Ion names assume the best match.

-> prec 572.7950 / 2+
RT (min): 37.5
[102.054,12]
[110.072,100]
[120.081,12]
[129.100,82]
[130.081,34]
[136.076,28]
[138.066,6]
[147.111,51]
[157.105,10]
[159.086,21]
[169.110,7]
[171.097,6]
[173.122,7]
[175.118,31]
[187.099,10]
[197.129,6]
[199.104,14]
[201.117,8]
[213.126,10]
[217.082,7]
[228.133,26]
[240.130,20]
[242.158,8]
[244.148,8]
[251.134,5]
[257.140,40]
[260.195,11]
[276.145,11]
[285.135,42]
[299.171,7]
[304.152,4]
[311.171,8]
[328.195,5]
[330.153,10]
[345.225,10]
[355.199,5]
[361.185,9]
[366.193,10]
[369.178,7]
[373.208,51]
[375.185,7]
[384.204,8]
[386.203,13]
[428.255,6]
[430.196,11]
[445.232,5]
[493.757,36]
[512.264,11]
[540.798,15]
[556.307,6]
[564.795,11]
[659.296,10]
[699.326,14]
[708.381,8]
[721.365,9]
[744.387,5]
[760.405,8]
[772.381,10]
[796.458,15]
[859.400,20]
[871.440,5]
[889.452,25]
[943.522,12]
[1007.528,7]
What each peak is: 147.111 = y1 +K | 373.208 = y3 +PE | 1007.528 = y8 | 285.135 = b2 +HF | 384.204 = b3 +V | 512.264 = b4 +Q | 659.296 = b5 +M(+15.99) | 330.153 = b5(2+) | 772.381 = b6 +L | 355.199 = y3-H2O | 796.458 = y7-CH4SO | 943.522 = y8-CH4SO | 366.193 = b3-H2O | 708.381 = b6-CH4SO | 257.140 = a2 | 744.387 = a6 | 540.798 = precursor-CH4SO(2+) | 102.054 = immonium E | 110.072 = immonium H | 120.081 = immonium F
Putative peptide: HFVQM(+15.99)LPEK (high)
PTMs: oxidation on M5; Mass error: +0.7 ppm; Share of listed intensity explained: 42%; Bond coverage: 7 of 8; Source protein: Destrin, actin depolymerizing factor (DSTN, A0A8V0Z8Y2); Precursor neutral mass: 1143.575 Da

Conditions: Sample origin: Gallus gallus. Experimental condition: strain: specific-pathogen-free White Leghorn; material: spleen; time: 4 days post-infection. enzyme=trypsin. These spectra were measured on Q Exactive.